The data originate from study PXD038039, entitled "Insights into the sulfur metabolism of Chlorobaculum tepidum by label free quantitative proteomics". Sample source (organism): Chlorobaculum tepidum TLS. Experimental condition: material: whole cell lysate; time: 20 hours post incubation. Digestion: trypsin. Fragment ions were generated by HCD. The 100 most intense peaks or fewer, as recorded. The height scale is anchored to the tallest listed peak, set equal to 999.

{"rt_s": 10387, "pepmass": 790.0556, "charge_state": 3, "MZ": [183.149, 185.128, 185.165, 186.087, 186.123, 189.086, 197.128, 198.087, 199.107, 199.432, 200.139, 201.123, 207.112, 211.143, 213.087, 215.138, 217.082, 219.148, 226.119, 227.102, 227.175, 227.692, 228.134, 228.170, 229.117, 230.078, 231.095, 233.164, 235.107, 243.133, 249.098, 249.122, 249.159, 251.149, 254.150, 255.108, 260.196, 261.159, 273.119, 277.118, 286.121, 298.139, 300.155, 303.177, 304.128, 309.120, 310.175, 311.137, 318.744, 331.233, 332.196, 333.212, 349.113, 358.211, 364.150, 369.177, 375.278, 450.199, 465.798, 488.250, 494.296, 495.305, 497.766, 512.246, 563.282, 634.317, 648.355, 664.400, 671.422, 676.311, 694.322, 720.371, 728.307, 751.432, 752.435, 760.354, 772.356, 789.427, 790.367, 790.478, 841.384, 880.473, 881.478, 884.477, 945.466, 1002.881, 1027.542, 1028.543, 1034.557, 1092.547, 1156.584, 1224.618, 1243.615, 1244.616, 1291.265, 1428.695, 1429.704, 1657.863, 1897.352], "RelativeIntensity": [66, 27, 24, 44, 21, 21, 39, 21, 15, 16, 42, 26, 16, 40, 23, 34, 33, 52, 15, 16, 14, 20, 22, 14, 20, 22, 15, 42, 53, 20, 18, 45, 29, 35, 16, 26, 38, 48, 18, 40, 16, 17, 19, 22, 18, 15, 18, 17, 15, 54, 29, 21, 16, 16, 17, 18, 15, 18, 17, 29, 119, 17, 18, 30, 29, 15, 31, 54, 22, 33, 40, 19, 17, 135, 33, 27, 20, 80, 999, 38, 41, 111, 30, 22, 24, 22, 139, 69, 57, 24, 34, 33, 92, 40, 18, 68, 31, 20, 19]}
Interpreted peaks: y9 at 1027.542; y7 at 751.432; y4 at 494.296; y8 at 880.473; y11 at 1243.615; y9 M+1 at 1028.543; y13 at 1428.695; y6 at 664.400; y3 at 331.233; b8 at 841.384; y11 M+1 at 1244.616; b7 at 694.322; y2 at 260.196; y10 at 1156.584; b7-H2O at 676.311; y7 M+1 at 752.435; y13 M+1 at 1429.704; y8 M+1 at 881.478; internal ALF at 332.196; internal GQS-H2O at 255.108; internal GQS at 273.119; internal SEF at 364.150
ID: MGSAYALFVGQSEFESGIYALK (99%)
Mods: none; Elemental formula: C109H162N24O33S; Monoisotopic mass: 2367.1457 Da; Matched intensity: 30%; Protein's organism: Chlorobaculum tepidum